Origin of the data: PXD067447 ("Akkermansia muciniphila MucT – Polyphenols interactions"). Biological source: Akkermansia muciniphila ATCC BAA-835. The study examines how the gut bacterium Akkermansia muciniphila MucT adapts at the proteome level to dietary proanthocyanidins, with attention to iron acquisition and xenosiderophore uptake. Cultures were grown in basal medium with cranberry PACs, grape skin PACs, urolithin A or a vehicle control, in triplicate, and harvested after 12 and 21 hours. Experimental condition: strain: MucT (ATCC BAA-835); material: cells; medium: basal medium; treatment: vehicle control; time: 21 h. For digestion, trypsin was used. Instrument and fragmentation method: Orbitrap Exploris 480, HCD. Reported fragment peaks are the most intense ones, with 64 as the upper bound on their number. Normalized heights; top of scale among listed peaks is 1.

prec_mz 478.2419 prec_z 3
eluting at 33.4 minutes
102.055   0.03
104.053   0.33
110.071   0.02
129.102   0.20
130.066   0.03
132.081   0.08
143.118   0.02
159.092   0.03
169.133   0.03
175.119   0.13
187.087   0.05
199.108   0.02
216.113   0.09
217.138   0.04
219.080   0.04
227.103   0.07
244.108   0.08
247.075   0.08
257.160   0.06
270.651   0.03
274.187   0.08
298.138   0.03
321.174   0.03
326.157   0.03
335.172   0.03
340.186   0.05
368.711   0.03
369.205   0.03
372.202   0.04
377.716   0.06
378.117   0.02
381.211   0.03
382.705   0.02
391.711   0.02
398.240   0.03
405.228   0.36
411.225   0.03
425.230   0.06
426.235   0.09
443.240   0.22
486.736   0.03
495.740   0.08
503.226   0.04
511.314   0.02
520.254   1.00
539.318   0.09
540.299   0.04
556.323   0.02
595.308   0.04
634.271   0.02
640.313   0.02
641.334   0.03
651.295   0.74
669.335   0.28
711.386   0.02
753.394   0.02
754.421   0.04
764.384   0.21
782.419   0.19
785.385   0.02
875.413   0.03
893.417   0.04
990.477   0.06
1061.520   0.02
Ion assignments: 175.119 y_1 +R, 274.187 y_2 +V, 405.228 y_3 +M, 520.254 y_4 +D, 651.295 y_5 +M, 764.384 y_6 +L, 893.417 y_7 +E, 990.477 y_8 +P, 495.740 y_8++, 1061.520 y_9 +A, 595.308 y_10++ +K, 244.108 b_2 +GW, 372.202 b_3 +K, 443.240 b_4 +A, 270.651 b_5++ +P, 669.335 b_6 +E, 335.172 b_6++, 782.419 b_7 +L, 391.711 b_7++, 257.160 y_2-NH3, 503.226 y_4-NH3, 634.271 y_5-NH3, 875.413 y_7-H2O, 486.736 y_8-H2O++, 425.230 b_4-H2O, 382.705 b_7-H2O++, 216.113 a_2, 754.421 a_7, 199.108 int PE-CO, 219.080 int MD-CO, 227.103 int PE, 247.075 int MD, 298.138 int APE, 340.186 int PEL, 378.117 int MDM, 411.225 int APEL, 426.235 int KAPE, 102.055 imm E, 104.053 imm M, 159.092 imm W
Suggested sequence: GWKAPELMDMVR (0.99)
Modified residues: none
Chemical formula: C63H101N17O17S2
Theoretical neutral mass: 1431.7003 Da
Mass error: +2.5 ppm
Intensity explained: 83%
Cleavages seen: 10 of 11
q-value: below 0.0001
Protein match: alpha-L-fucosidase (Amuc_0010, B2UL68)
Residues: 290-301
Protein's organism: Akkermansia muciniphila
Precursor neutral mass: 1431.704 Da
Order not shown by the fragments: G1-W2